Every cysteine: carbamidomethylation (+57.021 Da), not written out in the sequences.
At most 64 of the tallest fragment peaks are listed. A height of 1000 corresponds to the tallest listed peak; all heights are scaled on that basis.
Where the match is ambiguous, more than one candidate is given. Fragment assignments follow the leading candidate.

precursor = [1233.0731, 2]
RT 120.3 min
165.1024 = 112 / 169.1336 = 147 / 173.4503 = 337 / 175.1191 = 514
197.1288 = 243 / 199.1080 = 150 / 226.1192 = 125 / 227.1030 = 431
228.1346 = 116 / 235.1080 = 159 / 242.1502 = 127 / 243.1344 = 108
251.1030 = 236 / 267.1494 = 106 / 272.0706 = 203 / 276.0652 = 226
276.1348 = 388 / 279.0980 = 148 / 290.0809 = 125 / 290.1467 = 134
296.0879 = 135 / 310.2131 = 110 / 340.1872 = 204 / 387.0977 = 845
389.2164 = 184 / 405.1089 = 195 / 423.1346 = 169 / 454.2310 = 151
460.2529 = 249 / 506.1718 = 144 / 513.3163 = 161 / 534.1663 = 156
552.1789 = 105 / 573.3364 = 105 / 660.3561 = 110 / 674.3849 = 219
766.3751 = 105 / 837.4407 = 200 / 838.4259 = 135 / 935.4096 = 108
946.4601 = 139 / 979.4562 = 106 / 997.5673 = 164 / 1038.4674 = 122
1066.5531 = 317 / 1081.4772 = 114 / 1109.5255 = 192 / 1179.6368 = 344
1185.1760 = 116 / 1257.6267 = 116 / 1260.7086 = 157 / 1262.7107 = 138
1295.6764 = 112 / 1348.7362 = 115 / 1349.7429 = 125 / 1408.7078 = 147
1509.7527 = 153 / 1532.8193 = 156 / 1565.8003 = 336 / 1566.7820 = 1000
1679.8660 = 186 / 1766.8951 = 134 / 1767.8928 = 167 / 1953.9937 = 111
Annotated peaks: 175.1191 y1 +R, 290.1467 y2 +D, 389.2164 y3 +V, 460.2529 y4 +A, 573.3364 y5 +L, 674.3849 y6 +T, 837.4407 y7 +Y, 1066.5531 y9 +TQ, 1179.6368 y10 +L, 1408.7078 y12 +ND, 1509.7527 y13 +T, 1566.7820 y14 +G, 1679.8660 y15 +I, 1766.8951 y16 +S, 290.0809 b2 +EC, 405.1089 b3 +D, 552.1789 b4 +F, 272.0706 b2-H2O, 387.0977 b3-H2O, 534.1663 b4-H2O, 235.1080 internal FS, 276.0652 internal CD, 423.1346 internal CDF, 1767.8928 y16 13C
Candidate sequences:
1. ECDFFSIGTNDLTQYTLAVDR, probability 0.99
Intensity explained: 49%
Bond coverage: 17 of 20
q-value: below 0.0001
Protein's organism: Fusobacterium nucleatum
Neutral mass: 2464.132 Da

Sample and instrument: Origin (species): Fusobacterium nucleatum subsp. nucleatum ATCC 23726. Digestion of the proteins employed trypsin. Spectra were recorded on Orbitrap Fusion using HCD fragmentation.